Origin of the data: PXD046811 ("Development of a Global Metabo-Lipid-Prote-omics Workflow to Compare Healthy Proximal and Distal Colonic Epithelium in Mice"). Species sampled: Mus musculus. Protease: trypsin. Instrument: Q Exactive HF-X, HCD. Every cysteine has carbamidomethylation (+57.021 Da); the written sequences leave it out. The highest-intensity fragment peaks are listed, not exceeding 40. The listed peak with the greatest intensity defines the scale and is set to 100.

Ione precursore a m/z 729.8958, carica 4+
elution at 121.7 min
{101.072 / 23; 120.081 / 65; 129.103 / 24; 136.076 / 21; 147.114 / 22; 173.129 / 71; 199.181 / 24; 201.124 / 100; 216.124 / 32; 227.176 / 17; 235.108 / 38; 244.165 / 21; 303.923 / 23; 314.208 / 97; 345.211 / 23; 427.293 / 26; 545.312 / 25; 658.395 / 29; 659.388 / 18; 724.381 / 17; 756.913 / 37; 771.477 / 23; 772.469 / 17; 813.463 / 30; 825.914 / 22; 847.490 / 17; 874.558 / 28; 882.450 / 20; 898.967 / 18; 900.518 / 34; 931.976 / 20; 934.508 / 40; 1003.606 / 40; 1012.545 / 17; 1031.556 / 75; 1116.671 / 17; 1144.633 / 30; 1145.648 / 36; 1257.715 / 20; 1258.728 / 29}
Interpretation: KRGIHCAIDASQTPDIVFASILAAFSK (0.55) or something else (0.45)
Ion assignments:
{101.072 / 23 imm Q; 120.081 / 65 imm F; 129.103 / 24 y1-H2O; 136.076 / 21 ?; 147.114 / 22 y1; 173.129 / 71 ?; 199.181 / 24 ?; 201.124 / 100 ?; 216.124 / 32 ?; 227.176 / 17 ?; 235.108 / 38 ?; 244.165 / 21 ?; 303.923 / 23 ?; 314.208 / 97 ?; 345.211 / 23 ?; 427.293 / 26 ?; 545.312 / 25 ?; 658.395 / 29 ?; 659.388 / 18 ?; 724.381 / 17 ?; 756.913 / 37 ?; 771.477 / 23 ?; 772.469 / 17 ?; 813.463 / 30 ?; 825.914 / 22 b15++; 847.490 / 17 ?; 874.558 / 28 ?; 882.450 / 20 b16++; 898.967 / 18 ?; 900.518 / 34 ?; 931.976 / 20 b17++; 934.508 / 40 ?; 1003.606 / 40 ?; 1012.545 / 17 ?; 1031.556 / 75 ?; 1116.671 / 17 ?; 1144.633 / 30 ?; 1145.648 / 36 ?; 1257.715 / 20 ?; 1258.728 / 29 ?}
Likely co-fragmented peptide: TVLIMELINNVAK (2+, m/z 729.42): b2 201.124, b3 314.208, b4 427.293, y7 771.477, y8 900.518, y9 1031.556, y10 1144.633